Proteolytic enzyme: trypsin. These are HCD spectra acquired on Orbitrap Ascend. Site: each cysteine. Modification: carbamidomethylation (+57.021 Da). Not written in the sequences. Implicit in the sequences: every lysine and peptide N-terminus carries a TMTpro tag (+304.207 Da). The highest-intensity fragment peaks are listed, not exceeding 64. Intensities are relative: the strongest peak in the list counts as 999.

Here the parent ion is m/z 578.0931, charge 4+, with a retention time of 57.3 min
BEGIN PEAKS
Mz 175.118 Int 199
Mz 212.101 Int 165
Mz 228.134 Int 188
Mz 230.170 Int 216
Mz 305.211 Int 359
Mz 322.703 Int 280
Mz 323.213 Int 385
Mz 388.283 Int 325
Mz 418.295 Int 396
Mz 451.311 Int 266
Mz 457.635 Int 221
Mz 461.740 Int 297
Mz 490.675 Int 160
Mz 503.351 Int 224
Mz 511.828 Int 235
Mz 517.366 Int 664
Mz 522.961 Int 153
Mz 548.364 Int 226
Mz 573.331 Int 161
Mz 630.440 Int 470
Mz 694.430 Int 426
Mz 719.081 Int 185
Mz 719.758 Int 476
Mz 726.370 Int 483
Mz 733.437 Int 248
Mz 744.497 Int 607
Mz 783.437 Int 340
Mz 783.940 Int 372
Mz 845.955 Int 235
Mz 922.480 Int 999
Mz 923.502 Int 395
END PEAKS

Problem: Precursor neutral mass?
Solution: Subtract 1.00728 from the m/z and multiply the result by 4: 2308.343 Da.

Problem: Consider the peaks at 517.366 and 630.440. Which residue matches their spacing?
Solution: The match is leucine or isoleucine (L/I): gap 113.074, residue mass 113.084.

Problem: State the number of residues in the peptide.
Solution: Peptide length = 14 residues.

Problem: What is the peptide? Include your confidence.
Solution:
1) IVLNPNKPVVEWHR, 99%

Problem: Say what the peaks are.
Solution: 175.12 -> y1, 212.10 -> internal NP, 228.13 -> internal LN, 305.21 -> cleaved tag, 418.30 -> b1, 461.74 -> y7++, 517.37 -> b2, 630.44 -> b3, 726.37 -> y5, 744.50 -> b4, 783.44 -> y10++, 783.94 -> y10++ M+1, 922.48 -> y7

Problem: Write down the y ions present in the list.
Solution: y1, y5, y7 and y10.

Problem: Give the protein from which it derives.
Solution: ADP-dependent glucokinase (ADPGK, Q9BRR6, Homo sapiens), residues 444 to 457.